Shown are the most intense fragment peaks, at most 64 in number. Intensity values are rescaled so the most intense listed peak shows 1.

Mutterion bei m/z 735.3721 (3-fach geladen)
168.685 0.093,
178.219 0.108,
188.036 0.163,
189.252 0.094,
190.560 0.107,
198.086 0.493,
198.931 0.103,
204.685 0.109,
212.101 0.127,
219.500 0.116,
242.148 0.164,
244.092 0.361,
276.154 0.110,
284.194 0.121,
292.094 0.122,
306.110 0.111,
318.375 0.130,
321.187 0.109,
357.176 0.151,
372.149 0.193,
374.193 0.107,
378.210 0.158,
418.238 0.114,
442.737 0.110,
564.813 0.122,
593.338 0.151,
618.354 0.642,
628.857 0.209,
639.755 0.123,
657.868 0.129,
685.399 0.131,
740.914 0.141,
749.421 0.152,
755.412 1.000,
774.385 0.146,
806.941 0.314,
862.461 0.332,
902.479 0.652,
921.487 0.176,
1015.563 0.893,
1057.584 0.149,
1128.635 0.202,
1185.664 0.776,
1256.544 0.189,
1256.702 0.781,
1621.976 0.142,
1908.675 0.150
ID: ASGM(ox)TQDQLAGILFHSLRDK
Estimated confidence: confident
PTMs: oxidation on M4
Chemical formula: C94H154N28O31S
Calculated mass: 2203.1056 Da
Matched intensity: 77%
Backbone bonds with an ion: 12 of 19
Organism: Flavobacterium johnsoniae
Measured neutral mass: 2203.094 Da
Peak labels:
  755.412 y6
  1015.563 y8
  1256.702 y11
  1185.664 y10
  902.479 y7
  618.354 y5
  198.086 b3-H2O
  244.092 internal-QD
  862.461 y15-NH3^2+
  806.941 y14^2+
  628.857 y11^2+
  1128.635 y9
  372.149 internal-QDQ
  921.487 y16^2+
  242.148 internal-QL
  378.210 y6^2+
  749.421 y13^2+
  593.338 y10^2+
  357.176 internal-DQL
  740.914 y13-NH3^2+
  685.399 y12^2+
  292.094 internal-SGM(ox)
  284.194 internal-GIL
  418.238 y3
  306.110 internal-GM(ox)T
  442.737 y7-H2O^2+

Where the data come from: The sample was sourced from Flavobacterium johnsoniae UW101. Sample conditions: strain: UW101; material: soluble fraction; extract: SDS-PAGE gel bands, trypsin digest. The peptides result from digestion with trypsin. What were the spectra measured on? Orbitrap Fusion Lumos.